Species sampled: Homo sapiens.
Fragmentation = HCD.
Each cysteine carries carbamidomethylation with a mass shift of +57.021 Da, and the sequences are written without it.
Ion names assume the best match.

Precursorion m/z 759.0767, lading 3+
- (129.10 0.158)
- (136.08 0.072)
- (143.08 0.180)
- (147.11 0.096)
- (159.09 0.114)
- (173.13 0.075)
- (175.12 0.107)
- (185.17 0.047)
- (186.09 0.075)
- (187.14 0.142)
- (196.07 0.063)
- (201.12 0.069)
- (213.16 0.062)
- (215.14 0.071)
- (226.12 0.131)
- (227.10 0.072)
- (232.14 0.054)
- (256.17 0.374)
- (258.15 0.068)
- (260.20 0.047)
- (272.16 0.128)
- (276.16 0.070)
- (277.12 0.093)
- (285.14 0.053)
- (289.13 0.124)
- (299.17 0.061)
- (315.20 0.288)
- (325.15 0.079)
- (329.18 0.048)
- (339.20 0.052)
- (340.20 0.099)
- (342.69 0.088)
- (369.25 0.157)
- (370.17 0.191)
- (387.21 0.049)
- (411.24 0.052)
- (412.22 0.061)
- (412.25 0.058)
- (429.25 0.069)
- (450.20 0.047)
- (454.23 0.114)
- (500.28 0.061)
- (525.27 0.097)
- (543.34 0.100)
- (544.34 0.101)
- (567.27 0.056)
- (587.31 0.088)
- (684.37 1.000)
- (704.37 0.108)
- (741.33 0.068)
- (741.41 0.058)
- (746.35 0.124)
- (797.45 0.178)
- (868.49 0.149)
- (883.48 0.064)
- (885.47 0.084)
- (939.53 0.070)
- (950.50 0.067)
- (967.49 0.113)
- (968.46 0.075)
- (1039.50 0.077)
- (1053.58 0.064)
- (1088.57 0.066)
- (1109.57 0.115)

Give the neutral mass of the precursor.
It is 2274.208 Da, since (m/z − 1.00728) × 3 gives that value.

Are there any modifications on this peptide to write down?
Reportable modification: yes; carbamylation on the N-terminus.

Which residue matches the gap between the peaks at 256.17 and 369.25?
The residue mass of leucine or isoleucine (L/I) is 113.08, which matches the gap of 113.08.

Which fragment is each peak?
y1 = 147.11, y3 = 315.20, y4 = 429.25, y5 = 500.28, y6 = 587.31, y7 = 684.37, y7²⁺ = 342.69, y8 = 797.45, y9 = 868.49, b1 = 143.08, b2 = 256.17, b3 = 369.25, b9 = 1109.57, b12²⁺ = 704.37, y1-H2O = 129.10, y2-NH3 = 201.12, y4-NH3 = 412.22, int NA = 186.09, int PE = 227.10, int CK = 289.13, int LNA = 299.17, int PSAN = 370.17, int LLC = 387.21, int PELN = 454.23, int PELNA = 525.27

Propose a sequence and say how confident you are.
(+43.01)-VLLCKPEPELNAAIPSANPAK
Estimated probability: 0.99